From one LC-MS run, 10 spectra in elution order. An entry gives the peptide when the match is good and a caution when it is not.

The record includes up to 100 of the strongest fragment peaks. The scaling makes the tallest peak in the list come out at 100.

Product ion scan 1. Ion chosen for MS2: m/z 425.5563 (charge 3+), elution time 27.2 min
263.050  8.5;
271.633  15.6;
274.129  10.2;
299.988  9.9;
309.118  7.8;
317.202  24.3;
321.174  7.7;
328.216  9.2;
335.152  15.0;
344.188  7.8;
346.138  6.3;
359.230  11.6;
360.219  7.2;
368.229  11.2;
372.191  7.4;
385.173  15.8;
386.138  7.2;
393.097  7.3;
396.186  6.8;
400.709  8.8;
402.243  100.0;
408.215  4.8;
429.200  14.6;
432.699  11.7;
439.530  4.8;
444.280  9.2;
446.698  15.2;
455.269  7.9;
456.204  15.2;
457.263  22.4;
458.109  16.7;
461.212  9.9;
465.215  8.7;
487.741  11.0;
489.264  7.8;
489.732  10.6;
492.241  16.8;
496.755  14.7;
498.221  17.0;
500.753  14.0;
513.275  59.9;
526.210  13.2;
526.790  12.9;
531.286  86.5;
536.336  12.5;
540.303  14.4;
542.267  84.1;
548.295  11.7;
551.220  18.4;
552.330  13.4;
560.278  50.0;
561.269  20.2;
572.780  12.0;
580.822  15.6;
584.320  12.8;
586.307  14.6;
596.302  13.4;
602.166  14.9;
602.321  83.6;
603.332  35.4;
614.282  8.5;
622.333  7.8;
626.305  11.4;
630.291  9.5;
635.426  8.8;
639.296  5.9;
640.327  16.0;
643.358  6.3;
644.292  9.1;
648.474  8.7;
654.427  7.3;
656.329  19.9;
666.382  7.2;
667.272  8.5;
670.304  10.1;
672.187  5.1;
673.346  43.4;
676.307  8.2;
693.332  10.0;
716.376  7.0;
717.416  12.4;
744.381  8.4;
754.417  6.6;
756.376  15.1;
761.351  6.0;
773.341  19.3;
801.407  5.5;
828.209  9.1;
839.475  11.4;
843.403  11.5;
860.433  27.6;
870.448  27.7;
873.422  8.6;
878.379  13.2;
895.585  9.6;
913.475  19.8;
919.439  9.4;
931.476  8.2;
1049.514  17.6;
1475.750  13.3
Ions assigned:
402.243,y3
531.286,y4
602.321,y5
931.476,y8
580.822,y10^2+
344.188,b3
673.346,b6
744.381,b7
873.422,b8
513.275,y4-18
584.320,y5-18
913.475,y8-18
271.633,b5-18^2+
656.329,b6-17
542.267,b10-17^2+
Proposed peptides:
1. NTKSEIAELNR, probability 0.99
Molecular formula: C52H91N17O20 | Explained intensity: 36% | Bond coverage: 5 of 10 | Species: Homo sapiens

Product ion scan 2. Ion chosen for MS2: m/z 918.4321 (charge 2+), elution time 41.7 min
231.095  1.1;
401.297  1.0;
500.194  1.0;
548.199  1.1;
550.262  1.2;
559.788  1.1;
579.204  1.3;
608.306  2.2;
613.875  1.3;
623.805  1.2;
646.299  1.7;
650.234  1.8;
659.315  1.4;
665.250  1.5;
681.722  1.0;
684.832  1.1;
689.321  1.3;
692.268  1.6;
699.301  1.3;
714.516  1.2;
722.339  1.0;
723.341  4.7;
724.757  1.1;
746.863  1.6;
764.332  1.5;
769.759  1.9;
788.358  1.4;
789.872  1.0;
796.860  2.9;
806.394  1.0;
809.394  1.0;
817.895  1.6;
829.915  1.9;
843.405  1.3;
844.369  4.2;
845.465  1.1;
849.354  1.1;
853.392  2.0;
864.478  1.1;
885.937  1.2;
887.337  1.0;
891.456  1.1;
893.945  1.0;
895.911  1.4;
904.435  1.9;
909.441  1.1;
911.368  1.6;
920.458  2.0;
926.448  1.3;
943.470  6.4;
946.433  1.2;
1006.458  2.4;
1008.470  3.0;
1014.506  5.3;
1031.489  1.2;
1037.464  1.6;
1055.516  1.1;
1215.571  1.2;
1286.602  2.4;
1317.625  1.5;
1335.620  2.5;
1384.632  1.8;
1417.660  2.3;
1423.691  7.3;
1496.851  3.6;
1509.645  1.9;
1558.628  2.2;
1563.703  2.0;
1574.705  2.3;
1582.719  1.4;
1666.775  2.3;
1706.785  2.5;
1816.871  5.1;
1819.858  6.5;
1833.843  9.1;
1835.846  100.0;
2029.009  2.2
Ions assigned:
608.306,y6
722.339,y7
1055.516,y10
1286.602,y13
550.262,b5
1706.785,y17-18
764.332,b8-17
909.441,parent-18^2+
Proposed peptides:
1. (pyro)-QSLTHGSSGYINSTGSTR, probability 0.60
2. something unlisted, probability 0.40

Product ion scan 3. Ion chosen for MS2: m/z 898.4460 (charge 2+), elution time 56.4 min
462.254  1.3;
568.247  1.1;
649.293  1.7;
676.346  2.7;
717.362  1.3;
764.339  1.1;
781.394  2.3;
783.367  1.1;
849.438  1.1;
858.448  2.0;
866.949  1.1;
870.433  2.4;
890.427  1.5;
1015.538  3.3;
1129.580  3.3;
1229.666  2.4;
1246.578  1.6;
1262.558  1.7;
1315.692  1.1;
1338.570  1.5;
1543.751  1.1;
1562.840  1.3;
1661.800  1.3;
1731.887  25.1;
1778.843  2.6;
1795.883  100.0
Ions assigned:
462.254,y4
676.346,y6
1015.538,y9
1129.580,y10
1315.692,y12
568.247,b5
649.293,b6-18
1795.883,parent
Proposed peptides:
1. GLM(ox)YSVNPNKVDDLSK, probability 0.90
Molecular formula: C77H126N20O27S | Explained intensity: 68% | Bond coverage: 6 of 15 | Species: Homo sapiens

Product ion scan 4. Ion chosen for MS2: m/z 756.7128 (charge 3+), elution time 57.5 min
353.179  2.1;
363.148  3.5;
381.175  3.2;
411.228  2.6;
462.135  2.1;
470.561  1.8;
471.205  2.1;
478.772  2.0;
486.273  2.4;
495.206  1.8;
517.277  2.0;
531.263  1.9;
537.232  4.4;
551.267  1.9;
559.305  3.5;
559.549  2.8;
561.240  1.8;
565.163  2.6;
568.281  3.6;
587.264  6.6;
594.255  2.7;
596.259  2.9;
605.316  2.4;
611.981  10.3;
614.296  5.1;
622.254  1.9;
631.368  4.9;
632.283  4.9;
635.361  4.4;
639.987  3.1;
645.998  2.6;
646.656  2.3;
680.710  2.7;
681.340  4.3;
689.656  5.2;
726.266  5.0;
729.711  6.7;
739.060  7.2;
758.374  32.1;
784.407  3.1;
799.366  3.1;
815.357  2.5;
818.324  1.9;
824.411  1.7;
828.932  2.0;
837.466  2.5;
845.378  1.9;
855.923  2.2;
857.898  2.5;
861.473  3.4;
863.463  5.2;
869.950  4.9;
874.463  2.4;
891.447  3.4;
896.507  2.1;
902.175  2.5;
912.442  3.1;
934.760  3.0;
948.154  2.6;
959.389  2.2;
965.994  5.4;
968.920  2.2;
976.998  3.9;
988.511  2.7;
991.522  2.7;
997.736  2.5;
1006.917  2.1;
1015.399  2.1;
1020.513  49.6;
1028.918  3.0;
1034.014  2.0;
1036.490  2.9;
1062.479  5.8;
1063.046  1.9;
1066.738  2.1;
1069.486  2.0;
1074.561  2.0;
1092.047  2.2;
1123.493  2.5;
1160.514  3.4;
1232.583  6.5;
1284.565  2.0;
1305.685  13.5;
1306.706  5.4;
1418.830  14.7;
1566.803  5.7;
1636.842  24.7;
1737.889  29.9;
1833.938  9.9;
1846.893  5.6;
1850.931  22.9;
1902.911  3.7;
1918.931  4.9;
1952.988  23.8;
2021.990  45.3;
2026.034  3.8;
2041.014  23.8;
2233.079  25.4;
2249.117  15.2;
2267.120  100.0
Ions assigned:
631.368,y5
861.473,y7
1305.685,y11
1636.842,y14
1737.889,y15
1952.988,y17
976.998,y17^2+
1020.513,y18^2+
632.283,b6
486.273,y8-18^2+
1833.938,y16-18
2021.990,y18-18
988.511,y18-64^2+
Proposed peptides:
1. EVSTNTAM(ox)IQTSKTEITELR, probability 0.90
Molecular formula: C93H162N26O37S | Explained intensity: 31% | Bond coverage: 7 of 19 | Species: Homo sapiens

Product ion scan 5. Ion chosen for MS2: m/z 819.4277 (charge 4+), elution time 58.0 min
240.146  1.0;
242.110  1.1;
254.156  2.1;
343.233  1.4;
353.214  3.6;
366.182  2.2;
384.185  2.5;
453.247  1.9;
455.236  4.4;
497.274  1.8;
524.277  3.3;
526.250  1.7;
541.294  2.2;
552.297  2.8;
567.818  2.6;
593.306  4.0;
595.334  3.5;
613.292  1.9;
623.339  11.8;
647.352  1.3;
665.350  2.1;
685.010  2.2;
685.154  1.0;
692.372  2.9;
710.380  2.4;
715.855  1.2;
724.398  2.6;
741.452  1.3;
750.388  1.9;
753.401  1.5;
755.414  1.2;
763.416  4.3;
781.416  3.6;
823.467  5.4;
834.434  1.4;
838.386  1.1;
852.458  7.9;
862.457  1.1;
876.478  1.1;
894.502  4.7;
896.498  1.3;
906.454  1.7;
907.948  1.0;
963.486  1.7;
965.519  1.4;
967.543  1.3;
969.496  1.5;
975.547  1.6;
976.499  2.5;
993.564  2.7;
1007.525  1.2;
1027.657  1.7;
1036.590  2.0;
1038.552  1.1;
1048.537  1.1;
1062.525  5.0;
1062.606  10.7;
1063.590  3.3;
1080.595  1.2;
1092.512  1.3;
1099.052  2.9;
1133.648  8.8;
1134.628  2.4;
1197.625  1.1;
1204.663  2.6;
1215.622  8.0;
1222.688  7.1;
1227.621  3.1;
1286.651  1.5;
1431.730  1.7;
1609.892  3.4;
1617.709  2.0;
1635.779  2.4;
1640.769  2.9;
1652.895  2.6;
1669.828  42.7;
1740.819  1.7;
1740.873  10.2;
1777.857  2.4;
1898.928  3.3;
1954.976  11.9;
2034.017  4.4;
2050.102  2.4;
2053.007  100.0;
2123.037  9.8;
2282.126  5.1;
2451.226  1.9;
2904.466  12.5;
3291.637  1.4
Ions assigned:
976.499,y8
524.277,y9^2+
1215.622,y11
1286.651,y12
715.855,y14^2+
1669.828,y17
1740.873,y18
906.454,y19^2+
1898.928,y20
2053.007,y22
685.010,y22^3+
1062.525,y23^2+
2282.126,y25
2904.466,y33
724.398,b9
823.467,b10
894.502,b11
993.564,b12
1080.595,b13
1222.688,b15
1197.625,y11-18
969.496,y21-18^2+
353.214,b4-18
876.478,b11-18
975.547,b12-18
1062.606,b13-18
1133.648,b14-18
1204.663,b15-18
384.185,internal PGSAA
453.247,internal PAGGAV
Proposed peptides:
1. LASVPAGGAVAVSAAPGSAAPAAGSAPAAAEEKKDEK, probability 0.90
Molecular formula: C140H232N40O50 | Explained intensity: 62% | Bond coverage: 17 of 36 | Species: Homo sapiens

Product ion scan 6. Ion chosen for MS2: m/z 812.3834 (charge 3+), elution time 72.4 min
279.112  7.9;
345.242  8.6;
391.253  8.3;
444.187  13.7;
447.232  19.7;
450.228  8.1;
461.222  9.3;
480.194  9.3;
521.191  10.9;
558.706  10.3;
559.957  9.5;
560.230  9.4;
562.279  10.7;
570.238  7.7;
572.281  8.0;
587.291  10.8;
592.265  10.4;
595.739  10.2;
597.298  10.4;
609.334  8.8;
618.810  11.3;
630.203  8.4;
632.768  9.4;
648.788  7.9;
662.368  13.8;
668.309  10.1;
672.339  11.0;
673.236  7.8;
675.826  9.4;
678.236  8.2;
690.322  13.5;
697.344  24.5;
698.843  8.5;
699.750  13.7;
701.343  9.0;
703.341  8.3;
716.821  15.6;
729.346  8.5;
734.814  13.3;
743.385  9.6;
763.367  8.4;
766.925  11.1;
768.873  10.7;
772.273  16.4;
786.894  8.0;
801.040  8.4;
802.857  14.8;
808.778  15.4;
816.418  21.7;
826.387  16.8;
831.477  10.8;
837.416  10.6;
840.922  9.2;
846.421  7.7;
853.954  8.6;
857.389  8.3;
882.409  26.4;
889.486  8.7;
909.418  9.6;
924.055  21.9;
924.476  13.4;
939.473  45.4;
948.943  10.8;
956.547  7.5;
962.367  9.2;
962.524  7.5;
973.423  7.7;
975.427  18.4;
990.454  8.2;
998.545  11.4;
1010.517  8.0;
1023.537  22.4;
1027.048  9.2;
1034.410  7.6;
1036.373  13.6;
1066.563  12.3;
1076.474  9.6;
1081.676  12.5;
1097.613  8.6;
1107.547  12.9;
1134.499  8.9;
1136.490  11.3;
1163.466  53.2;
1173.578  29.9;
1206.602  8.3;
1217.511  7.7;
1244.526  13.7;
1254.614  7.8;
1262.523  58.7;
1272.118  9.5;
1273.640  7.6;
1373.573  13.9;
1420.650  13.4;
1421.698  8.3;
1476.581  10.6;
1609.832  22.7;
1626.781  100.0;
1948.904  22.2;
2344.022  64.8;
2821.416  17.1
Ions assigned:
697.344,y7
826.387,y8
939.473,y9
1010.517,y10
1173.578,y11
587.291,y11^2+
701.343,y13^2+
572.281,b6
1034.410,b10
1163.466,b11
1262.523,b12
1254.614,y12-18
480.194,b9-18^2+
1244.526,b12-18
1136.490,b22-17^2+
Proposed peptides:
1. GGEATRM(ox)EEGEVYAIETFGSTGK, probability 0.90
Molecular formula: C102H159N27O40S | Explained intensity: 22% | Bond coverage: 8 of 22 | Species: Homo sapiens

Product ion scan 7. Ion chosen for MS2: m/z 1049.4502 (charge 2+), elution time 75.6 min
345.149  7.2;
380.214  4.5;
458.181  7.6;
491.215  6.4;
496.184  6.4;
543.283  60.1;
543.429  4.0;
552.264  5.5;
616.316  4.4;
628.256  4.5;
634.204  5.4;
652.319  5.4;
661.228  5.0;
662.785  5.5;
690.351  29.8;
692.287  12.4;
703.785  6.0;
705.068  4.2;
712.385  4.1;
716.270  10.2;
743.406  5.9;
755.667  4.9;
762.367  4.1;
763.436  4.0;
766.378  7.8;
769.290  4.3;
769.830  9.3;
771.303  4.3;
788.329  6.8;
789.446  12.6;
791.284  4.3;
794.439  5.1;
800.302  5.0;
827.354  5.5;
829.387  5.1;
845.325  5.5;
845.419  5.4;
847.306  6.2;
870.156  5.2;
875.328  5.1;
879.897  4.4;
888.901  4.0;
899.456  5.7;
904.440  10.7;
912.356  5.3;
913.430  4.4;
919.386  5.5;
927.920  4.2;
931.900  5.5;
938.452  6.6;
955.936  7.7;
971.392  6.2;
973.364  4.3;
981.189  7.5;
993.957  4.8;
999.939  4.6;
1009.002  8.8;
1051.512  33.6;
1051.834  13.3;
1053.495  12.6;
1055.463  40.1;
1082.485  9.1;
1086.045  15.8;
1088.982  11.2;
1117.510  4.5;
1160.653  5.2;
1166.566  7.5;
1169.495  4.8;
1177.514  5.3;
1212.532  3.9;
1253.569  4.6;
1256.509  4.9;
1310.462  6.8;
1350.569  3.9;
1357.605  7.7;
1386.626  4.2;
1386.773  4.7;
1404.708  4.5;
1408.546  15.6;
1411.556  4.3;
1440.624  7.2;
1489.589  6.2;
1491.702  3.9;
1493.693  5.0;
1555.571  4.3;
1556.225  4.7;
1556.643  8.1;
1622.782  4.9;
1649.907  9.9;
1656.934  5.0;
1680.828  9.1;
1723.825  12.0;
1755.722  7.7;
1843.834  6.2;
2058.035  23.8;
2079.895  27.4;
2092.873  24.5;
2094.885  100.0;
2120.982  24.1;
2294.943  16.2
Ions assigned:
543.283,y5
690.351,y6
904.440,y8
1051.512,y9
1166.566,y10
1253.569,y11
458.181,b5
716.270,b7
845.325,b8
1408.546,b13
1555.571,b14
Proposed peptides:
1. AEGEAEEESDFDVFPSSPR, probability 0.90
Molecular formula: C89H128N22O37 | Explained intensity: 20% | Bond coverage: 8 of 18 | Species: Homo sapiens

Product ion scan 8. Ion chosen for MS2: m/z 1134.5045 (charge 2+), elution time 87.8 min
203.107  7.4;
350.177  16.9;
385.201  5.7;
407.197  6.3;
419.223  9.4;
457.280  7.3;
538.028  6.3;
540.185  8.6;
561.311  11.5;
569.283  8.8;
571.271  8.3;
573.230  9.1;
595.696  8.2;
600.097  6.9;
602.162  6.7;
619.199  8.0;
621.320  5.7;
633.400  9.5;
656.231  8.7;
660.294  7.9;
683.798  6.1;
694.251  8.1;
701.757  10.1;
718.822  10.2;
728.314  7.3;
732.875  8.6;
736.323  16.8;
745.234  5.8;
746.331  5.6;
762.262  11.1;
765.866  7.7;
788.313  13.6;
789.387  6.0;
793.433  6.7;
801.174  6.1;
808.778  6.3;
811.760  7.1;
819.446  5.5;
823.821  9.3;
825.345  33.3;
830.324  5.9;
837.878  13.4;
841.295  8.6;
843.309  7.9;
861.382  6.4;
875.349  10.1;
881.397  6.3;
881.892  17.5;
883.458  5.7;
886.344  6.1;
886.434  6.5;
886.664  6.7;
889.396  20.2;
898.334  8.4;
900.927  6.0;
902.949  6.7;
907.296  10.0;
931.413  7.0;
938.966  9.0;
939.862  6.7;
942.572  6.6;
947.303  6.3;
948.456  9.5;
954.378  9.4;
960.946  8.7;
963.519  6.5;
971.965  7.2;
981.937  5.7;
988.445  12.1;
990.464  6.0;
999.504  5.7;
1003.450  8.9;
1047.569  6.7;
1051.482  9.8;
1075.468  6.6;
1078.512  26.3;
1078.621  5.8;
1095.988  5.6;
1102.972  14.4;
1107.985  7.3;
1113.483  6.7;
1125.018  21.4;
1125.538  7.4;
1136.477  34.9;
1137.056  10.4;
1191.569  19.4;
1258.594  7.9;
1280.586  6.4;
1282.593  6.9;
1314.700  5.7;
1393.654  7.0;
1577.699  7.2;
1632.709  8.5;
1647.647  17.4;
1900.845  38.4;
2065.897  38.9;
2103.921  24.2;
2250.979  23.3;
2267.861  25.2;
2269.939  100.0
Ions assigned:
350.177,y3
407.197,y4
621.320,y6
1078.512,y11
1280.586,y13
1393.654,y14
762.262,b6
875.349,b7
988.445,b8
1075.468,b9
2065.897,b19
789.387,y8-17
745.234,b6-17
1900.845,b18-18
Proposed peptides:
1. QNEM(ox)NELISDSGQNAITGFPS, probability 0.85
2. something unlisted, probability 0.15
Molecular formula: C93H146N26O38S | Explained intensity: 18% | Bond coverage: 9 of 20 | Species: Homo sapiens

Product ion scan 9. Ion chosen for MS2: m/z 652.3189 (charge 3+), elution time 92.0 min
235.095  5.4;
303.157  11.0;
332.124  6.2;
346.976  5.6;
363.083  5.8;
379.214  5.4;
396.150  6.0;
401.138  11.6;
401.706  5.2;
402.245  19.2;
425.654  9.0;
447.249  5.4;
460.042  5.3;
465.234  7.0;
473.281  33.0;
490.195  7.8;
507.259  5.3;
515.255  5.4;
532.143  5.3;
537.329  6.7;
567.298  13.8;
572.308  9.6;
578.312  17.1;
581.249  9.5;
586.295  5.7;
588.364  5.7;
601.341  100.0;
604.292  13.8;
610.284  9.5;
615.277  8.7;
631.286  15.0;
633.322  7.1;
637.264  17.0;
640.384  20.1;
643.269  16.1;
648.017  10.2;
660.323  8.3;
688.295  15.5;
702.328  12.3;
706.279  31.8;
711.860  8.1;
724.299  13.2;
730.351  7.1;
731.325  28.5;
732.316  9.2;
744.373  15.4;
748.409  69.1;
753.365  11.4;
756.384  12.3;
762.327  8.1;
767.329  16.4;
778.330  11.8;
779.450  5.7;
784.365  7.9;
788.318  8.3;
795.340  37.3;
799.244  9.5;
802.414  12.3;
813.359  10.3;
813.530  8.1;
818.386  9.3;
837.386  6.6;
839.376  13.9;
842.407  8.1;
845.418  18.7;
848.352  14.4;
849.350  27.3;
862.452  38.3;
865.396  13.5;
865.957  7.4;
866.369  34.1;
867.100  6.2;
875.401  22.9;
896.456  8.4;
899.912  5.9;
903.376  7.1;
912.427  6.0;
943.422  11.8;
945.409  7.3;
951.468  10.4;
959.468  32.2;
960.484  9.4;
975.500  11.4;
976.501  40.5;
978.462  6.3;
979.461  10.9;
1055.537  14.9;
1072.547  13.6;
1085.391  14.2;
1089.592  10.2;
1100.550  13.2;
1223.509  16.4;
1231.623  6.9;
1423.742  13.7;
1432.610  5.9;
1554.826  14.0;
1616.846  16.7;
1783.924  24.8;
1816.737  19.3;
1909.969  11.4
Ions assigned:
402.245,y3
473.281,y4
601.341,y5
748.409,y6
862.452,y7
976.501,y8
1089.592,y9
490.195,b4
637.264,b5
724.299,b6
795.340,b7
866.369,b8
979.461,b9
845.418,y7-17
959.468,y8-17
1072.547,y9-17
912.427,y16-18^2+
706.279,b6-18
848.352,b8-18
849.350,b8-17
Proposed peptides:
1. LM(ox)NDFSAALNNFQAVQR, probability 0.99
Molecular formula: C84H131N25O27S | Explained intensity: 41% | Bond coverage: 11 of 16 | Species: Homo sapiens

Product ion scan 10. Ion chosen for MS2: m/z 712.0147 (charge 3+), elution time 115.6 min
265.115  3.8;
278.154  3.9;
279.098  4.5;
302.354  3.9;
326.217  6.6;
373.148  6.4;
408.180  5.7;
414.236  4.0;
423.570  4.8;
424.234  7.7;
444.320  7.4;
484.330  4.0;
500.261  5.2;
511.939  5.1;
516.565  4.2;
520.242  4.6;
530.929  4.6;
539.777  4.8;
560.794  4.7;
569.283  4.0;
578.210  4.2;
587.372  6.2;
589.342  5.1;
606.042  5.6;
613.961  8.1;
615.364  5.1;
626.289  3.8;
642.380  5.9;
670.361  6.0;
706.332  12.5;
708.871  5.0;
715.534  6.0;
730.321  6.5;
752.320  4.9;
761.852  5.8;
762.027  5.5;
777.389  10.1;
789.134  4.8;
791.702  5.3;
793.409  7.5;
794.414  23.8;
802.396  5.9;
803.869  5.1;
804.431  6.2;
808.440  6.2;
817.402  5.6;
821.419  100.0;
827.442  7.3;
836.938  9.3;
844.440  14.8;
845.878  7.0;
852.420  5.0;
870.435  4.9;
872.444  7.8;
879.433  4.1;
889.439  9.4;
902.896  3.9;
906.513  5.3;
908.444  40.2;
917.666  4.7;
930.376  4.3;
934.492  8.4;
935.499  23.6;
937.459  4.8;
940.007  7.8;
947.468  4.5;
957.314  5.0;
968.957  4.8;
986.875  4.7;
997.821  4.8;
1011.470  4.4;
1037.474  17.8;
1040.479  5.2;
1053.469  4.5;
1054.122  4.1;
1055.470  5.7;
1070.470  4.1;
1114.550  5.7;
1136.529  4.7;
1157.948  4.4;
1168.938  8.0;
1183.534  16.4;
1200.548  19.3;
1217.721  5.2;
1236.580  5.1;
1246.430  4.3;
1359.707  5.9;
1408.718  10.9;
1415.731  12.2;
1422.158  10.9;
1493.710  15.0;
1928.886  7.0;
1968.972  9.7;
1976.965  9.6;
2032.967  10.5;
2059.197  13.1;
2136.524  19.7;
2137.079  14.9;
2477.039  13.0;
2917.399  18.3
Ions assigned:
444.320,y4
793.409,y7
908.444,y8
1037.474,y9
1200.548,y10
2032.967,y16
821.419,b6
934.492,b7
845.878,b13^2+
642.380,y6-64
844.440,y8-64
1183.534,y10-17
1408.718,y12-18
906.513,a7
706.332,parent-17^3+
Proposed peptides:
1. TKYWELIYEDSM(ox)DLIAK, probability 0.90
Molecular formula: C98H148N20O31S | Explained intensity: 33% | Bond coverage: 7 of 16 | Species: Homo sapiens

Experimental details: The sample material stems from Homo sapiens. Sample details: material: esophageal biopsy. Digestion protease: trypsin. Spectra were acquired on timsTOF Pro 2.